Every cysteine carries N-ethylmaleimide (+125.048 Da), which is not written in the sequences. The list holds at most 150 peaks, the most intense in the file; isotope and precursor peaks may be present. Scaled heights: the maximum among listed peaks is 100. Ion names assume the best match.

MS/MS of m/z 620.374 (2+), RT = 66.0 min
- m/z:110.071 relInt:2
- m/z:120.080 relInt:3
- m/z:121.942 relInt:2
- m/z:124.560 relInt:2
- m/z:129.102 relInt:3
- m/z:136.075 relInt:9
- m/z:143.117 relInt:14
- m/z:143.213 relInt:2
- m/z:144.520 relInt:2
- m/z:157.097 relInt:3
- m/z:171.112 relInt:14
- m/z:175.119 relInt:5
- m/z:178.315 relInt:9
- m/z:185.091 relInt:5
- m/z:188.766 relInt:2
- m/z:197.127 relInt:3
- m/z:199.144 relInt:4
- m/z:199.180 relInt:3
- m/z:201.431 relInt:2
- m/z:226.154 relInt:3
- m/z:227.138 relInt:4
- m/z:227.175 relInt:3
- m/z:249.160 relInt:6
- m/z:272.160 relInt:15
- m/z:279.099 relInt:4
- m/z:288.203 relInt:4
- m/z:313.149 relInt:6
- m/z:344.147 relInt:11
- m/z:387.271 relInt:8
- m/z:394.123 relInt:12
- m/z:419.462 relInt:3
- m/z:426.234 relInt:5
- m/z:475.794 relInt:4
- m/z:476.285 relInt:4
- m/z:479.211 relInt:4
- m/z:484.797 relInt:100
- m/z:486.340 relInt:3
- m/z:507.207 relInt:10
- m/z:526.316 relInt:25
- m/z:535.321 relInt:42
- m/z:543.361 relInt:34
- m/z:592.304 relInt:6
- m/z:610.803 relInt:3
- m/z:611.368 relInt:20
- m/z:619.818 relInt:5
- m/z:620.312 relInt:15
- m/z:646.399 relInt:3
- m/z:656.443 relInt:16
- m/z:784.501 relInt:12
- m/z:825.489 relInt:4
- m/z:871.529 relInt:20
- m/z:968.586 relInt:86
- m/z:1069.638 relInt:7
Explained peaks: 484.797: y9 2+ | 968.586: y9 | 535.321: y10 2+ | 543.361: y5 | 526.316: y10-H2O 2+ | 871.529: y8 | 611.368: precursor-H2O 2+ | 656.443: y6 | 272.160: b3 | 171.112: b2 | 143.117: a2 | 784.501: y7 | 387.271: y3 | 1069.638: y10 | 313.149: internal PSQ | 426.234: internal PSQI | 175.119: y1 | 185.091: internal PS | 199.144: internal VV | 475.794: y9-H2O 2+ | 288.203: y2 | 476.285: y9-NH3 2+ | 486.340: y4 | 129.102: internal GV-CO | 157.097: internal GV
Ranking:
1) GLTPSQIGVVLR 0.99
Molecular formula: C55H98N16O16; Cleavages seen: 10 of 11; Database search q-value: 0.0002; Measured neutral mass: 1238.733 Da; Residues whose order the peaks leave open: G1-L2

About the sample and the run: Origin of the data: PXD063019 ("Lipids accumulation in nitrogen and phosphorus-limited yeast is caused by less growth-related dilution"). Species in the dataset: Yarrowia lipolytica and Rhodotorula toruloides. Experimental condition: strain: IFO0880; material: cells; method: label-free data-dependent acquisition, Orbitrap Fusion Lumos. For digestion, trypsin was used. Fragmentation used: HCD.